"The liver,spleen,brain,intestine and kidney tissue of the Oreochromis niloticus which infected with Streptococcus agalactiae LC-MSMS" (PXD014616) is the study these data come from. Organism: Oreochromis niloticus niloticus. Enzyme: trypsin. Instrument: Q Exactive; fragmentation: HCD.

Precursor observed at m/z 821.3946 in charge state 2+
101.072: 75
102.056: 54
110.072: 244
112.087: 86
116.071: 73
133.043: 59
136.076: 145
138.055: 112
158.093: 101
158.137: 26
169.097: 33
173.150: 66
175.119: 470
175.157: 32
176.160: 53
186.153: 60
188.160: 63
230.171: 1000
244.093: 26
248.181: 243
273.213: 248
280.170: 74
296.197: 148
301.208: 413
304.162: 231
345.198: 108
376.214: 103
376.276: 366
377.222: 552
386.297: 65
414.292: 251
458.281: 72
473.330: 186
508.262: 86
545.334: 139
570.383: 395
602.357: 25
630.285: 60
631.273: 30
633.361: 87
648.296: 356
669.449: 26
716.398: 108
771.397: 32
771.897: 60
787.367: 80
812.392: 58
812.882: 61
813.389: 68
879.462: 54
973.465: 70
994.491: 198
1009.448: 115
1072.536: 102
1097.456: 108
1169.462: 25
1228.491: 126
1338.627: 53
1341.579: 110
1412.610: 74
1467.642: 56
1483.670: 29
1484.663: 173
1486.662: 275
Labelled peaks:
175.119 → y1 +R
304.162 → y2 +E
648.296 → y5 +QSE
1097.456 → y9
1228.491 → y10 +M
1341.579 → y11 +L
301.208 → b1 +[TMT6plex]-A
414.292 → b2 +L
545.334 → b3 +M
602.357 → b4 +G
716.398 → b5 +N
879.462 → b6 +Y
994.491 → b7 +D
1338.627 → b10 +QSE
158.093 → y1-NH3
630.285 → y5-H2O
631.273 → y5-NH3
273.213 → a1
386.297 → a2
812.392 → p-H2O^2
812.882 → p-NH3^2
101.072 → Imm-Q
102.056 → Imm-E
112.087 → Imm-R-NH3
136.076 → Imm-Y
230.171 → whole tag
813.389 → p-NH3^2 M+1
Candidate: [TMT6plex]-ALMGNYDQSEER
Confidence in the match: 0.99
Elemental formula: C65[13C]4H109N18[15N]O25S | Calculated monoisotopic mass: 1640.7667 Da | Share of listed intensity explained: 52% | Bonds covered: 9 of 11 | From protein: Nuclear receptor corepressor 2 (NCOR2, I3JY88) | Residues whose order the peaks leave open: Q8-E10